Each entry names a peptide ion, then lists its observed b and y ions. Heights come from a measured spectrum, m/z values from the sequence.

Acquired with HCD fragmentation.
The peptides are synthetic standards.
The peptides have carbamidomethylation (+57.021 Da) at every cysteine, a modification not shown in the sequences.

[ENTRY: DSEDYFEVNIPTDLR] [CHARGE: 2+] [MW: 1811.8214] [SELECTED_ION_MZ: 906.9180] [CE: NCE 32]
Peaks
> 175.1190=8 (y1)
> 203.0663=9 (b2)
> 288.2030=57 (y2)
> 332.1089=11 (b3)
> 403.2299=3 (y3)
> 447.1358=23 (b4)
> 504.2776=2 (y4)
> 601.3304=100 (y5)
> 602.3220=15 (y10++)
> 610.1991=9 (b5)
> 714.4145=15 (y6)
> 757.2675=5 (b6)
> 828.4574=42 (y7)
> 886.3101=5 (b7)
> 927.5258=30 (y8)
> 985.3785=2 (b8)
> 1056.5684=33 (y9)
> 1099.4215=1 (b9)
> 1203.6368=34 (y10)
> 1212.5055=3 (b10)
> 1366.7002=7 (y11)
> 1481.7271=4 (y12)
> 1610.7697=1 (y13)

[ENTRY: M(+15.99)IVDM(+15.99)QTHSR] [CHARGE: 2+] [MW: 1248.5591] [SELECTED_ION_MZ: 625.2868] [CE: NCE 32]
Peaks
> 175.1190=50 (y1)
> 261.1267=66 (b2)
> 262.1510=54 (y2)
> 360.1952=44 (b3)
> 500.2576=45 (y4)
> 775.3516=49 (y6)
> 890.3785=70 (y7)
> 989.4469=100 (y8)

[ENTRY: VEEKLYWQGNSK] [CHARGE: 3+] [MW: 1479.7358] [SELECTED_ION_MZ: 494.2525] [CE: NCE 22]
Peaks
> 147.1128=1 (y1)
> 229.1183=31 (b2)
> 234.1448=1 (y2)
> 267.1375=2 (y5++)
> 348.1878=1 (y3)
> 358.1609=1 (b3)
> 360.1772=5 (y6++)
> 381.7053=2 (b6++)
> 405.2092=25 (y4)
> 441.7089=2 (y7++)
> 474.7449=6 (b7++)
> 486.2558=1 (b4)
> 498.2509=1 (y8++)
> 533.2678=17 (y5)
> 538.7742=5 (b8++)
> 562.2984=9 (y9++)
> 567.2849=1 (b9++)
> 599.3399=2 (b5)
> 624.3064=1 (b10++)
> 626.8196=100 (y10++)
> 667.8224=1 (b11++)
> 691.3409=84 (y11++)
> 719.3471=10 (y6)
> 762.4033=7 (b6)
> 882.4105=5 (y7)
> 948.4825=3 (b7)
> 995.4945=3 (y8)
> 1123.5895=1 (y9)

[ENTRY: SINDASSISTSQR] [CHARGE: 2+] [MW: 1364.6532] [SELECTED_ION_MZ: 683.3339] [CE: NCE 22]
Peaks
> 175.1190=6 (y1)
> 201.1234=30 (b2)
> 303.1775=6 (y2)
> 315.1663=14 (b3)
> 390.2096=16 (y3)
> 430.1932=19 (b4)
> 491.2572=23 (y4)
> 501.2303=27 (b5)
> 578.2892=100 (y5)
> 583.2758=62 (y11++)
> 588.2624=18 (b6)
> 639.8179=3 (y12++)
> 675.2944=10 (b7)
> 691.3734=34 (y6)
> 778.4053=58 (y7)
> 788.3785=11 (b8)
> 865.4374=100 (y8)
> 875.4105=6 (b9)
> 936.4745=34 (y9)
> 1051.5015=30 (y10)
> 1165.5443=50 (y11)
> 1191.5488=1 (b12)

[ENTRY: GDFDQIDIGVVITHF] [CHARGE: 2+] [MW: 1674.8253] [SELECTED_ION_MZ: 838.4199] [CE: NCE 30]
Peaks
> 166.0863=7 (y1)
> 173.0557=8 (b2)
> 303.1452=78 (y2)
> 320.1241=20 (b3)
> 404.1928=77 (y3)
> 435.1510=40 (b4)
> 517.2769=55 (y4)
> 563.2096=34 (b5)
> 616.3453=51 (y5)
> 676.2937=17 (b6)
> 715.4138=9 (y6)
> 772.4352=90 (y7)
> 791.3206=12 (b7)
> 885.5193=34 (y8)
> 904.4047=8 (b8)
> 1000.5462=100 (y9)
> 1113.6302=43 (y10)
> 1241.6888=10 (y11)
> 1356.7158=9 (y12)

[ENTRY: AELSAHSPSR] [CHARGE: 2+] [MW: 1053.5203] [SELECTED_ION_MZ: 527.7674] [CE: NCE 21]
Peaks
> 201.0870=25 (b2)
> 314.1711=10 (b3)
> 359.2037=23 (y3)
> 371.1855=26 (y7++)
> 427.7276=100 (y8++)
> 446.2358=42 (y4)
> 472.2402=7 (b5)
> 492.2489=10 (y9++)
> 583.2947=63 (y5)
> 609.2991=30 (b6)
> 654.3318=22 (y6)
> 696.3311=15 (b7)
> 741.3638=36 (y7)
> 854.4479=25 (y8)

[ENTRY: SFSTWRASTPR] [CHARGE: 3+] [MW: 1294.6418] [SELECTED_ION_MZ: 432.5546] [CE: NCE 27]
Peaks
> 175.1190=3 (y1)
> 235.1077=7 (b2)
> 272.1717=1 (y2)
> 344.1985=1 (y6++)
> 437.2381=4 (y7++)
> 460.2514=1 (y4)
> 487.7620=10 (y8++)
> 531.2780=100 (y9++)
> 604.8122=8 (y10++)

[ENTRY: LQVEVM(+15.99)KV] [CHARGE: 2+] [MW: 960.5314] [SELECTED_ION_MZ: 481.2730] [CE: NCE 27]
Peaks
> 118.0863=2 (y1)
> 242.1499=78 (b2)
> 246.1812=10 (y2)
> 311.1674=1 (y5++)
> 341.2183=8 (b3)
> 360.7017=1 (y6++)
> 393.2166=17 (y3)
> 422.7335=2 (b7++)
> 424.7310=6 (y7++)
> 470.2609=2 (b4)
> 492.2850=14 (y4)
> 569.3293=1 (b5)
> 621.3276=28 (y5)
> 716.3647=2 (b6)
> 720.3961=100 (y6)
> 848.4546=10 (y7)

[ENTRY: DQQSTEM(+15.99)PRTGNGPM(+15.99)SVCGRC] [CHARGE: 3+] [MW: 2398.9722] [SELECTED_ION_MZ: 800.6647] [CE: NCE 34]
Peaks
> 179.0485=68 (y1)
> 244.0928=100 (b2)
> 372.1514=20 (b3)
> 392.1711=12 (y3)
> 491.6988=17 (y8++)
> 552.2017=39 (y4)
> 651.2701=12 (y5)
> 738.3022=31 (y6)
> 782.8425=52 (y14++)
> 856.3602=27 (y15++)
> 971.4053=21 (y17++)
> 1078.9507=19 (y19++)